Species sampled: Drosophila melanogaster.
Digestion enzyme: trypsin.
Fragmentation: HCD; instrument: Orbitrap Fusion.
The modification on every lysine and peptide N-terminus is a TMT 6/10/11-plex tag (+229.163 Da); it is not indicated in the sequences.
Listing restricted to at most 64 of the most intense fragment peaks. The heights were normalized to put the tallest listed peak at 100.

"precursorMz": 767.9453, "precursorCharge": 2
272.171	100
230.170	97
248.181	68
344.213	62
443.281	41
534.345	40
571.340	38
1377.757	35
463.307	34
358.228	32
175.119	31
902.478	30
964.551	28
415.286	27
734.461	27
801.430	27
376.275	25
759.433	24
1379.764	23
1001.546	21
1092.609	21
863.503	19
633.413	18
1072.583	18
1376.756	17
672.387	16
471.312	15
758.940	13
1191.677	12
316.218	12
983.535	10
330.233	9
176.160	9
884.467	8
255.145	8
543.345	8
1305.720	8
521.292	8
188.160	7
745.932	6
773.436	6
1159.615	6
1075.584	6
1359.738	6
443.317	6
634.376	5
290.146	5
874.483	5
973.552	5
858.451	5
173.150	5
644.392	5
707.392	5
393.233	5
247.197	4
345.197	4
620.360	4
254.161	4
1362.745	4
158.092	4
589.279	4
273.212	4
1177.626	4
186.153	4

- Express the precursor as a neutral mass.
  1533.876 Da, where the mass equals 2 times (m/z − 1.00728).

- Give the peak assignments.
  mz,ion
376.275,y1
463.307,y2
534.345,y3
633.413,y4
734.461,y5
863.503,y6
964.551,y7
1092.609,y8
1191.677,y9
344.213,b1
443.281,b2
571.340,b3
672.387,b4
801.430,b5
902.478,b6
1001.546,b7
1072.583,b8
1159.615,b9
1075.584,y8-NH3
884.467,b6-H2O
983.535,b7-H2O
316.218,a1
415.286,a2
543.345,a3
644.392,a4
773.436,a5
874.483,a6
973.552,a7
758.940,prec-H2O++
759.433,prec-NH3++
230.170,whole tag

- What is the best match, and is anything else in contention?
  NVQTETVASK (99%)

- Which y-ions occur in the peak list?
  y1, y2, y3, y4, y5, y6, y7, y8 and y9.